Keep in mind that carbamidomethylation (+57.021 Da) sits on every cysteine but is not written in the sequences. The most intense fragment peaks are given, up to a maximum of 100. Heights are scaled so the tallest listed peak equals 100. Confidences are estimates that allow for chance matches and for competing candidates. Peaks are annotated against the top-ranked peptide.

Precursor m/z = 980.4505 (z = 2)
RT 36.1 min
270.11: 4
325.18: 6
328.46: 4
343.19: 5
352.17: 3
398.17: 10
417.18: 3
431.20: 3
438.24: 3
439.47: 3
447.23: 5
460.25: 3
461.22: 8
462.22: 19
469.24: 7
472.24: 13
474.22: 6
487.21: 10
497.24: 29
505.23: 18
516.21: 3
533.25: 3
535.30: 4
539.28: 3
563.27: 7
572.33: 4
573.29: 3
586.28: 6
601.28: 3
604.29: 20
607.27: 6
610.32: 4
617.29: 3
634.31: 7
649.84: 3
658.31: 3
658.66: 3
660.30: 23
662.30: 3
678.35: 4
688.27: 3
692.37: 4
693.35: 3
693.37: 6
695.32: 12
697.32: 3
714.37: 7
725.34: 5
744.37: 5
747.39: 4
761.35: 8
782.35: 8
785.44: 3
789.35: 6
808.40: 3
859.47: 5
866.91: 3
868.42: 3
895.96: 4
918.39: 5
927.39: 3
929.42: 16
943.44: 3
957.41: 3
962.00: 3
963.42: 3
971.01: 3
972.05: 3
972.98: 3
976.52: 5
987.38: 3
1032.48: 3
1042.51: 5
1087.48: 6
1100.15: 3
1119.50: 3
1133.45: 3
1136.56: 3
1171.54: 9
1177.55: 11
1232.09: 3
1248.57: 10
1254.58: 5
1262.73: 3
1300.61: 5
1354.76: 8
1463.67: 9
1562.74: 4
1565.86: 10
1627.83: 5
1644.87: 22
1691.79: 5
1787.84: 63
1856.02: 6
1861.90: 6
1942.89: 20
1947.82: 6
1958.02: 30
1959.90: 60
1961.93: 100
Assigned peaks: none
Suggested sequence: not identified
Observed mass: 1958.886 Da

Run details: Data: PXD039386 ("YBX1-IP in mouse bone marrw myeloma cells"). Taxonomy: Mus musculus. Sample details: material: bone marrow myeloma cells; treatment: immunoprecipitation with anti-YBX1 antibody; extract: YBX1 immunoprecipitate, in-gel trypsin digest. Peptides were generated by digestion with trypsin. Acquired on Q Exactive HF with CID.